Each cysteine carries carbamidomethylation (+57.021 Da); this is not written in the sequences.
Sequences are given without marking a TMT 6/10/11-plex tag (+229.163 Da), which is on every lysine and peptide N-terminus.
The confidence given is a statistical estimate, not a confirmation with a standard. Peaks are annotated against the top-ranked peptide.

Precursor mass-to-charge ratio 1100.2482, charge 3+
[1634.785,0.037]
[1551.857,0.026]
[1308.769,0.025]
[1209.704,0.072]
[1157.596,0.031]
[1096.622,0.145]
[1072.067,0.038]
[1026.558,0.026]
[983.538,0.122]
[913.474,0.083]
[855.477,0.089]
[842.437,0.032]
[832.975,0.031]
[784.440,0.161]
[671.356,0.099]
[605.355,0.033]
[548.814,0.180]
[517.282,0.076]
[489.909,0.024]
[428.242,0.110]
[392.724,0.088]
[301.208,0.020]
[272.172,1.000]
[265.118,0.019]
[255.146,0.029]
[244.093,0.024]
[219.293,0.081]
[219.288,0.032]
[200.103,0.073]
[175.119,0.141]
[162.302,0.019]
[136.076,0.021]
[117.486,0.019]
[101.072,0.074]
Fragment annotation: 101.072 = imm Q; 136.076 = imm Y; 175.119 = y1; 200.103 = AQ internal; 244.093 = DQ internal; 255.146 = y2-NH3; 272.172 = y2; 301.208 = b1; 517.282 = b3; 671.356 = b5; 784.440 = b6; 842.437 = y8; 855.477 = b7; 913.474 = y9; 983.538 = b8; 1026.558 = y10; 1096.622 = b9; 1157.596 = y11; 1209.704 = b10; 1308.769 = b11; 1551.857 = b13; 1634.785 = y15
Best hit: ASEPGLAQLLVDQIYENAMIAAGLVDDPR
Estimated confidence: high, 99%
PTMs: only the fixed ones
Chemical formula: C142[13C]4H237N36[15N]O47S
Calculated monoisotopic mass: 3297.7118 Da
Precursor error: +3.3 ppm
Matched intensity: 78%
Backbone bonds with an ion: 17 of 28
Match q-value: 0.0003
Protein match: Heat shock protein 75 kDa, mitochondrial (TRAP1, Q12931)
Location: 659-687

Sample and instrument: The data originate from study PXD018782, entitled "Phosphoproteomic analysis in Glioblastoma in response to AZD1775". The sample comes from Homo sapiens. The peptides come from proteins digested with trypsin. Fragmentation technique: HCD.